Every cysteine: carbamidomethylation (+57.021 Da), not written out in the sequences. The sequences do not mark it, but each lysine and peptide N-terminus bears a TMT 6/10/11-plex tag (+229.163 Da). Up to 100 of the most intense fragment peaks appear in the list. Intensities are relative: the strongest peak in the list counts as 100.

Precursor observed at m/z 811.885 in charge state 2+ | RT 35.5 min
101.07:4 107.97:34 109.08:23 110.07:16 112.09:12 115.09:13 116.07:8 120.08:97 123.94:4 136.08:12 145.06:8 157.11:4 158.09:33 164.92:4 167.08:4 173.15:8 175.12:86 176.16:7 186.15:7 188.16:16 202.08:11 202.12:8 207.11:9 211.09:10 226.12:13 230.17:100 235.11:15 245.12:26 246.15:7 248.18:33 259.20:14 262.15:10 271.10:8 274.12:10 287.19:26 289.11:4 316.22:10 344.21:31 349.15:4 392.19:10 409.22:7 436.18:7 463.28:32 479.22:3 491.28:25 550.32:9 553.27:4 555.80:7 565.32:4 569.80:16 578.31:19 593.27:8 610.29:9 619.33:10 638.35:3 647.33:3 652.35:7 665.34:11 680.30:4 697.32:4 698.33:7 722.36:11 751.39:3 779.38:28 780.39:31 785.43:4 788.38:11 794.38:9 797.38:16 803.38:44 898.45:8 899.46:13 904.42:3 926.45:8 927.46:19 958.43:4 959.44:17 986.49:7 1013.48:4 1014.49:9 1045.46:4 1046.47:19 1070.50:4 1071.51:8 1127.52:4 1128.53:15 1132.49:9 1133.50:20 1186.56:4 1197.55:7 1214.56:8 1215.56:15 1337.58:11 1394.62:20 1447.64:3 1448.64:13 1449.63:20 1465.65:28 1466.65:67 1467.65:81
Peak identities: 175.12 (y1), 262.15 (y2), 409.22 (y3), 553.27 (y5), 610.29 (y6), 697.32 (y7), 958.43 (y10), 1045.46 (y11), 1132.49 (y12), 287.19 (b1), 344.21 (b2), 491.28 (b3), 578.31 (b4), 665.34 (b5), 722.36 (b6), 779.38 (b7), 926.45 (b8), 1013.48 (b9), 1070.50 (b10), 1127.52 (b11), 1214.56 (b12), 1448.64 (b14), 157.11 (y1-H2O), 158.09 (y1-NH3), 245.12 (y2-NH3), 392.19 (y3-NH3), 479.22 (y4-NH3), 593.27 (y6-NH3), 680.30 (y7-NH3), 647.33 (b5-H2O), 259.20 (a1), 316.22 (a2), 463.28 (a3), 550.32 (a4), 751.39 (a7), 898.45 (a8), 1186.56 (a12), 803.38 (precursor-NH3(2+)), 202.08 (int. SGG), 289.11 (int. SSGG), 349.15 (int. SGGF), 112.09 (R-NH3 immonium), 120.08 (F immonium), 230.17 (tag ion)
Peptide call: GGFSSGGFSGGSFSR
Confidence in the match: very high
Formula: C68[13C]4H104N19[15N]O23
Explained intensity: 49%
From protein: Keratin, type I cytoskeletal 10 (KRT10, P13645)
Position in protein: 45-59
Neutral mass: 1621.755 Da

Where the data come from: organism=Mus musculus. The sample: material: CD4+ T cell blasts; extract: streptavidin affinity purification; mixed: p110δ-AviTag vs control pull-down, unstimulated vs TCR-stimulated. Digestion: trypsin. Which instrument and fragmentation? Q Exactive Plus and HCD.